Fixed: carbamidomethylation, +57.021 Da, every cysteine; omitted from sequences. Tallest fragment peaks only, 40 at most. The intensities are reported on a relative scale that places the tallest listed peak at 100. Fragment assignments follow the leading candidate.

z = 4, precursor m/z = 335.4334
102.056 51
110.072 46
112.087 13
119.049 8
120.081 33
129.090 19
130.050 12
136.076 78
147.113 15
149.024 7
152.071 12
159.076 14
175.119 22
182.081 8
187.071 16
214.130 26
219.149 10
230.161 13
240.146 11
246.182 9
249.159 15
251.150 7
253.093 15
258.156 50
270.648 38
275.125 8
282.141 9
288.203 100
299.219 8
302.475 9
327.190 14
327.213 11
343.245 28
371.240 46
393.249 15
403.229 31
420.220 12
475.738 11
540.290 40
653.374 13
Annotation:
m/z 175.119: y1
m/z 288.203: y2
m/z 403.229: y3
m/z 540.290: y4
m/z 270.648: y4^2
m/z 653.374: y5
m/z 327.190: y5^2
m/z 420.220: y7^2
m/z 258.156: b2
m/z 371.240: b3
m/z 475.738: y8-H2O^2
m/z 240.146: b2-H2O
m/z 230.161: a2
m/z 343.245: a3
m/z 159.076: int. EG-CO
m/z 187.071: int. EG
m/z 251.150: int. LH
m/z 253.093: int. HD
m/z 102.056: immonium E
m/z 110.072: immonium H
m/z 112.087: immonium R-NH3
Candidates:
#1 RTLEGELHDLR - 0.99
Precursor error: -0.5 ppm | Bond coverage: 8 of 10 | Source protein: Prelamin-A/C (LMNA, P02545) | Observed mass: 1337.704 Da | Stretches of unproven order: R1-T2, G5-E6

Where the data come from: The analysed material came from Homo sapiens. The proteins were cleaved with trypsin. Mass spectrometer used: Q Exactive.